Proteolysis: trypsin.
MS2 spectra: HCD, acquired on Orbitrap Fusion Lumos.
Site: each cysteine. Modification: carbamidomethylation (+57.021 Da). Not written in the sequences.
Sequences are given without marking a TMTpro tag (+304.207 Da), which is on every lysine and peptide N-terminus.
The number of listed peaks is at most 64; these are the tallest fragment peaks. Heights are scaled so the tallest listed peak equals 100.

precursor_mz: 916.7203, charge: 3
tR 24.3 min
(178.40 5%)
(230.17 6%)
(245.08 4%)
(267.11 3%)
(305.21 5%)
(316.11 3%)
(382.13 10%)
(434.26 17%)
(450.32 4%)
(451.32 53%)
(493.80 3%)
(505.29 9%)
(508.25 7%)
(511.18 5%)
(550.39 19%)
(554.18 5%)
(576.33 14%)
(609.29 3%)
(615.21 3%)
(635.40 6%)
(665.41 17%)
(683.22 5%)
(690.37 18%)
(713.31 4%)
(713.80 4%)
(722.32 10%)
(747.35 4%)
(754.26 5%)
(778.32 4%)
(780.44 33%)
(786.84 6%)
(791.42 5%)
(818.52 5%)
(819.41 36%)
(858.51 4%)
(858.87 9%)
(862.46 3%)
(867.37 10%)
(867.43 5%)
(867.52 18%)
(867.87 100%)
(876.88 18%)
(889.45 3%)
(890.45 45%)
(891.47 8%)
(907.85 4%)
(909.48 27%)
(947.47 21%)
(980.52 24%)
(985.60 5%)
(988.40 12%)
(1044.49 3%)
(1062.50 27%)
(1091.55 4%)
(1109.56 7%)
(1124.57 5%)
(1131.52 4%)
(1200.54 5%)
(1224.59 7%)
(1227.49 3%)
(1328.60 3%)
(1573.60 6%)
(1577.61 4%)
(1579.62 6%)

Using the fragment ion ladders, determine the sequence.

The precursor appears at m/z 916.7203 with charge 3+; its neutral mass is 2747.139 Da.

y ladder (C-terminus first), start = water + proton (19.018):
y1 451.32: +432.30 = K(+304.21)
y2 550.39: +99.07 = V
y3 665.41: +115.02 = D
y4 780.44: +115.03 = D
y5 909.48: +129.04 = E
y6 980.52: +71.04 = A
y7 1109.56: +129.04 = E
y8 1224.59: +115.03 = D
Step from the final y ion to the whole peptide (MH+): 1523.56 = an unresolved gap

b fragments, read from the N-terminus, starting with one proton (1.007):
b1 434.26: +433.25 = E with the terminal +304.21
b2 505.29: +71.03 = A
b3 576.33: +71.04 = A
b4 690.37: +114.04 = N
b5 819.41: +129.04 = E
b6 890.45: +71.04 = A
b7 947.47: +57.02 = G
b8 1062.50: +115.03 = D

b 1062.50 plus y 1224.59 differs from the neutral mass plus two protons by 462.06 = an unresolved gap

Combined: EAANEAGD<gap 462.06>DEAEDDVK. These steps give only the mass of each gap.

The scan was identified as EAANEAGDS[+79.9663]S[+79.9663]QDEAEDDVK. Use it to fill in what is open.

462.06 Da is S[+79.9663]S[+79.9663]Q, whose residues add up to 462.055.
Total: 2747.135 Da calculated, 2747.139 Da from the precursor.

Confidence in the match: 0.99
Annotated peaks:
451.32: y1
890.45: b6
819.41: b5
780.44: y4
909.48: y5
1062.50: b8
980.52: y6
947.47: b7
550.39: y2
690.37: b4
434.26: b1
665.41: y3
576.33: b3
505.29: b2
891.47: y5-H2O
1224.59: y8
1109.56: y7
791.42: a5
305.21: tag ion
1091.55: y7-H2O
1131.52: b9-H3PO4
245.08: int. DE
1044.49: b8-H2O
862.46: a6
316.11: int. DEA